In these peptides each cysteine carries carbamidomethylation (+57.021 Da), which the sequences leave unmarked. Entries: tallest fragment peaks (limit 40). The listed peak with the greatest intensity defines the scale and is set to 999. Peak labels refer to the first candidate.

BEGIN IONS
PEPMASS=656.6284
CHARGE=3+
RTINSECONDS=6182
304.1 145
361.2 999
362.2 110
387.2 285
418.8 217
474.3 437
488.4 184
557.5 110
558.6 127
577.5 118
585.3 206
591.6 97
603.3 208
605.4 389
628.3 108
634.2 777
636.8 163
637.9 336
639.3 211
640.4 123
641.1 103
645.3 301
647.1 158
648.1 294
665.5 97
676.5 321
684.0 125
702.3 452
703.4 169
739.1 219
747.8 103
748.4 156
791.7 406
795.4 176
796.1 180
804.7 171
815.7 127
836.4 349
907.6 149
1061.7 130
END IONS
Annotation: y2 = 304.1; y3 = 361.2; y4 = 474.3; y5 = 605.4; y6 = 676.5; y7 = 836.4; y7++ = 418.8; y8 = 907.6; y10++ = 577.5; y11++ = 634.2; y14++ = 791.7; b3 = 387.2; b4 = 488.4; b5 = 603.3; b6 = 702.3; b11++ = 647.1; b13++ = 747.8; b14++ = 804.7; b5-H2O = 585.3; b11-H2O++ = 637.9; b13-H2O++ = 739.1; b14-H2O++ = 795.4; y3 iso1 = 362.2; b6 iso1 = 703.4
Potential peptides: {"(pyro)-QFQTDVIDMACAMLGER": "very high"}
Modified residues: cyclisation to pyroglutamate on the N-terminus | Molecular formula: C82H130N22O28S3 | Theoretical neutral mass: 1966.8587 Da | Precursor error: +2.4 ppm | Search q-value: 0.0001 | Protein: KOW domain-containing protein (Tb03.30P12.320, Q57ZE0) | Protein's organism: Trypanosoma brucei | Order taken from the database: Q1-Q3, D8-M9, E16-R17

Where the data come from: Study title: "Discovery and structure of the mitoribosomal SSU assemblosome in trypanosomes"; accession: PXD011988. The sample analysed here came from Trypanosoma brucei brucei TREU927. Recorded for this sample: strain: TREU927; material: affinity-purified mitoribosomal small subunit assembly intermediate. The digestion used trypsin. Tandem mass spectra were obtained on LTQ Orbitrap Elite. Fragment tolerance: 0.5 m/z.